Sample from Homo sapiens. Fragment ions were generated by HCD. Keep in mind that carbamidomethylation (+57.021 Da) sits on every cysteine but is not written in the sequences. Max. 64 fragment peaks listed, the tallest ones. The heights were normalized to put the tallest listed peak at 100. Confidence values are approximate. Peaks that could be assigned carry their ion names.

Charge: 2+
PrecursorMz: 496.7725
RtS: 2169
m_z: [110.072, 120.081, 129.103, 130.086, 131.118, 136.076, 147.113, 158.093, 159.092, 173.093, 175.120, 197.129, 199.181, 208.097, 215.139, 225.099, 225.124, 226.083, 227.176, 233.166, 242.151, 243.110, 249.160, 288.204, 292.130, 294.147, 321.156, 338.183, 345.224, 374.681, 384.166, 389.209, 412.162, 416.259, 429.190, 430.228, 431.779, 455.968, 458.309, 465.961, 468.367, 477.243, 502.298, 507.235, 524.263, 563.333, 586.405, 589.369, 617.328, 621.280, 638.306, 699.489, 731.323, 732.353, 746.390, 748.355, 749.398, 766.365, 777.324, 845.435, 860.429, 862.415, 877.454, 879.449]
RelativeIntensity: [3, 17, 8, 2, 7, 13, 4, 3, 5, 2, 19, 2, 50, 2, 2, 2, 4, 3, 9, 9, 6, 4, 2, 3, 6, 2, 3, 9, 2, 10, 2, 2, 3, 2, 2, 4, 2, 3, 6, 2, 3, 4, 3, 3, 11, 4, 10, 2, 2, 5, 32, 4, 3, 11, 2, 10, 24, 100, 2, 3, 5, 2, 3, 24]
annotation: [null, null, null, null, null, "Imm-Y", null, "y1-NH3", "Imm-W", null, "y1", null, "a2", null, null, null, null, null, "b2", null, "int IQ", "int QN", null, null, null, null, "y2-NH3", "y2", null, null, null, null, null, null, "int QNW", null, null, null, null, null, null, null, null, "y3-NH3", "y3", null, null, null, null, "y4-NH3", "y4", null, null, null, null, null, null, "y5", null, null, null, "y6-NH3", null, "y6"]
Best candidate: IIQNWYR
Reliability: very strong, 99%
Elemental formula: C47H69N13O11 | Monoisotopic mass: 991.5240 Da | Matched intensity: 58% | Bond coverage: 6 of 6 | Organism: Homo sapiens | Order taken from the database: none